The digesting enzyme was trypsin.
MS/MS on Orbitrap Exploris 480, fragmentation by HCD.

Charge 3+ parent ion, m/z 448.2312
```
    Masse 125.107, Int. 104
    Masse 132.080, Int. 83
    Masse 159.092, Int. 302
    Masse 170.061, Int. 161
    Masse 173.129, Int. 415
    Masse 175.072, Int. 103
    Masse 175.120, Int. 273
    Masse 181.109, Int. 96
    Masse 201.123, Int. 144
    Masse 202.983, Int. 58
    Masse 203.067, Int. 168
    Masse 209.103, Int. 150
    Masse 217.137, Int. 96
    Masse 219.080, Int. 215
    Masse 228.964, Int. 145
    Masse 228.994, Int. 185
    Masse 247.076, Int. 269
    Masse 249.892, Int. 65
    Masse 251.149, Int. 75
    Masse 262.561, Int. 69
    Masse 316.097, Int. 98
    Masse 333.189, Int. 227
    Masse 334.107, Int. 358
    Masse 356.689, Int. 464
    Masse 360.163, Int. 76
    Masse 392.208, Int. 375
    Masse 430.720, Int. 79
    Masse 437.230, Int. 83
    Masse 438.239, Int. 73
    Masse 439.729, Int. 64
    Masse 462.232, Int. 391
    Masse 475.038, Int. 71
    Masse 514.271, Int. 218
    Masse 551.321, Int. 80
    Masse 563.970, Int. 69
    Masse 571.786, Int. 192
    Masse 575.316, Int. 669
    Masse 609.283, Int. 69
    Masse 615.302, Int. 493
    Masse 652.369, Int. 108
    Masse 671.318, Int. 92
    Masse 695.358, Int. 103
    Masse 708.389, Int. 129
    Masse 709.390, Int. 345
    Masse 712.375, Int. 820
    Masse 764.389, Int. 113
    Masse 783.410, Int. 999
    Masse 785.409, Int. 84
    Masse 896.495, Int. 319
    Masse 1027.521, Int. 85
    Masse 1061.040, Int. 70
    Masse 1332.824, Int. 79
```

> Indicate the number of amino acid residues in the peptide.
Number of residues: 12.

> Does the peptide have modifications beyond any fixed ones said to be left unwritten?
None to report.

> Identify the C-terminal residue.
Arginine, written R.

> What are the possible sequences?
LSDMLAHLESAR
Estimated confidence: 0.99
Competing matches: none

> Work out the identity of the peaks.
  173.129 a2
  175.072 internal SD-CO
  175.120 y1
  181.109 internal AH-CO
  201.123 b2
  203.067 internal SD
  209.103 internal AH
  219.080 internal DM-CO
  247.076 internal DM
  251.149 internal HL
  316.097 internal SDM-H2O
  333.189 y3
  334.107 internal SDM
  356.689 y6++
  392.208 y7++
  462.232 y4
  514.271 y9++
  571.786 y10++
  575.316 y5
  615.302 y11++
  712.375 y6
  783.410 y7
  896.495 y8

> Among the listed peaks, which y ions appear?
y1, y3, y4, y5, y6, y7, y8, y9, y10 and y11.

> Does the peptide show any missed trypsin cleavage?
None.

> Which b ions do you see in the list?
b2.